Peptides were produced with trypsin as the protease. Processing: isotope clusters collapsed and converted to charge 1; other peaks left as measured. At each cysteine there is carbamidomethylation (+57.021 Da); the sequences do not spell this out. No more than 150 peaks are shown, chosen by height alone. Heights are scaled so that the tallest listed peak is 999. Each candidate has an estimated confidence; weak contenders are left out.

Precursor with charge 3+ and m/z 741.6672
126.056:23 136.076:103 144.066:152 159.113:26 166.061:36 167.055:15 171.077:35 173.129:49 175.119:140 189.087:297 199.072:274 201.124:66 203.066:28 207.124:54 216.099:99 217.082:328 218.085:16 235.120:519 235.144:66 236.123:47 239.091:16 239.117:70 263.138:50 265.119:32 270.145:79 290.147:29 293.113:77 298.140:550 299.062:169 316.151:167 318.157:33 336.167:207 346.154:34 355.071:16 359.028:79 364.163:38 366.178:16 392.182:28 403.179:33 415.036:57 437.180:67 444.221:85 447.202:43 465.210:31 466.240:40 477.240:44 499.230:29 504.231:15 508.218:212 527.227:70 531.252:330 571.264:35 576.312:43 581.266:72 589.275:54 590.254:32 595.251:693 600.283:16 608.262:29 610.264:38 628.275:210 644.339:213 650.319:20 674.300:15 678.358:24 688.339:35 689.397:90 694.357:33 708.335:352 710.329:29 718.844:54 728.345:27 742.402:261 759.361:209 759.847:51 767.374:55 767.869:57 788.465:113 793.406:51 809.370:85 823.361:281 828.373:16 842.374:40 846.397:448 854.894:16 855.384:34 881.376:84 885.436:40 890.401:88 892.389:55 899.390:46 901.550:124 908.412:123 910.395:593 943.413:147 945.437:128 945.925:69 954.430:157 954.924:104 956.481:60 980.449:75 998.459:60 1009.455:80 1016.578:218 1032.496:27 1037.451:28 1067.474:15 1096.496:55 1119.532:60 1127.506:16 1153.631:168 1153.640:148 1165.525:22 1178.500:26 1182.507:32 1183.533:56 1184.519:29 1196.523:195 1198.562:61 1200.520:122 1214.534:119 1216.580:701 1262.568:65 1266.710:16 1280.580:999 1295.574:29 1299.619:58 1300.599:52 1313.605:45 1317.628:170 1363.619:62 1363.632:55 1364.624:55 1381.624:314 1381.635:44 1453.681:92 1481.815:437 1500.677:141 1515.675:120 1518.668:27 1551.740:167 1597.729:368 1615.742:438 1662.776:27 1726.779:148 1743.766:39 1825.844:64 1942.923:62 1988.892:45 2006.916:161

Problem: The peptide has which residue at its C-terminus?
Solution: R, arginine.

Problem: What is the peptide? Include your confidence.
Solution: DTVYEPHTPSSVSDLSAM[+15.9949]DR, probability 99%

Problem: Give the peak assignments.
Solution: immonium Y (136.076), internal TV-CO (173.129), y1 (175.119), a2 (189.087), b2-H2O (199.072), internal TV (201.124), internal SD (203.066), internal PH-CO (207.124), b2 (217.082), b2 13C (218.085), internal PH (235.120), internal VY-CO (235.144), internal PH 13C (236.123), internal VY (263.138), internal YE-CO (265.119), y2 (290.147), internal YE (293.113), b3-H2O (298.140), b3 (316.151), internal PHT-H2O (318.157), internal PHT (336.167), y6-NH3²⁺ (346.154), internal EPH (364.163), internal VYE (392.182), y7-H2O²⁺ (403.179), y3 (437.180), y4-CH4SO (444.221), internal EPHT (465.210), y4 (508.218), internal YEPH (527.227), y5-CH4SO (531.252), y5 (595.251), b5 (608.262), y6-CH4SO (644.339), y6 (708.335), y7-CH4SO (759.361), y14²⁺ (759.847), y7 (823.361), b7 (842.374), y8-CH4SO (846.397), y8-H2O (892.389), y8 (910.395), b8 (943.413), y17²⁺ (954.430), y17²⁺ 13C (954.924), y9 (1009.455), y10-CH4SO (1032.496), y10 (1096.496), y11-CH4SO (1119.532), b10 (1127.506), y11-H2O (1165.525), y11 (1183.533), b11-H2O (1196.523), b11 (1214.534), y12-CH4SO (1216.580), y12-H2O (1262.568), y12 (1280.580), b12 (1313.605), y13-CH4SO (1317.628), y13-H2O (1363.619), y13-H2O 13C (1364.624), y13 (1381.624), y14-H2O (1500.677), b14 (1515.675), y15-CH4SO (1551.740), y15-H2O (1597.729), y15 (1615.742), y16-H2O (1726.779), y18-CH4SO (1942.923), y18-H2O (1988.892), y18 (2006.916)

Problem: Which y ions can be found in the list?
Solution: y1, y2, y3, y4, y5, y6, y7, y8, y9, y10, y11, y12, y13, y14, y15, y17 and y18.